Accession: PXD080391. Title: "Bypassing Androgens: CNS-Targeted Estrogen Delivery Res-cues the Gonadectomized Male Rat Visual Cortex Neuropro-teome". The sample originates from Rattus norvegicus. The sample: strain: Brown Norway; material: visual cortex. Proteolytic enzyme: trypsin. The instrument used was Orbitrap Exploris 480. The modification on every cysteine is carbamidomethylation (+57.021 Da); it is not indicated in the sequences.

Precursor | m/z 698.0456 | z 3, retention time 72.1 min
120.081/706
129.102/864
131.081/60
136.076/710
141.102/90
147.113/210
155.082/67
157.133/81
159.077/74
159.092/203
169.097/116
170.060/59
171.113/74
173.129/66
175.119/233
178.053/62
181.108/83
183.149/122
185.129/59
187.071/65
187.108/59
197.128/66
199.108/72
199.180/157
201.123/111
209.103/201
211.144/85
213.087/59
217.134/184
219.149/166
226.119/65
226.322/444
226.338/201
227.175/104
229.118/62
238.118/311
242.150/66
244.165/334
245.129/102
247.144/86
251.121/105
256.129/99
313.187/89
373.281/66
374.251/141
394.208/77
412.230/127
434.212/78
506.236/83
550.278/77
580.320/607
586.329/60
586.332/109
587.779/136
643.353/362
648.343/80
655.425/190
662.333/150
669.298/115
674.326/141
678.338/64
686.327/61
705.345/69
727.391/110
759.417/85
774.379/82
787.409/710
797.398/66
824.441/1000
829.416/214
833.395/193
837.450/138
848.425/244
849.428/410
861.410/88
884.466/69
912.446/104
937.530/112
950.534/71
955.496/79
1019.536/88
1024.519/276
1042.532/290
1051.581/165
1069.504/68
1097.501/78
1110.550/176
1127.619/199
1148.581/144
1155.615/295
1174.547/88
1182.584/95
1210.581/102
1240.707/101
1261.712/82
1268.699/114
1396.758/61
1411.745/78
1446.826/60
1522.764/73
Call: SRPEGFLPASLLPFPAHGAK [very likely, 90%]
Molecular formula: C98H150N26O25
Theoretical neutral mass: 2091.1265 Da
Error: -5.5 ppm
Matched intensity: 42%
Bonds covered: 11 of 19
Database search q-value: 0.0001
Protein's organism: Rattus norvegicus
Annotation: 120.081 is imm F | 129.102 is y1-H2O | 147.113 is y1 | 201.123 is y2-NH3 | 238.118 is internal-PAS-H2O | 256.129 is internal-PAS | 394.208 is b7^2 | 412.230 is y4 | 434.212 is internal-PAHGA | 550.278 is internal-PFPAH | 580.320 is y6 | 674.326 is b6 | 727.391 is y7 | 759.417 is a7 | 787.409 is b7 | 824.441 is y8 | 884.466 is b8 | 937.530 is y9 | 955.496 is b9 | 1024.519 is b10-H2O | 1042.532 is b10 | 1127.619 is a11 | 1155.615 is b11 | 1240.707 is a12 | 1268.699 is b12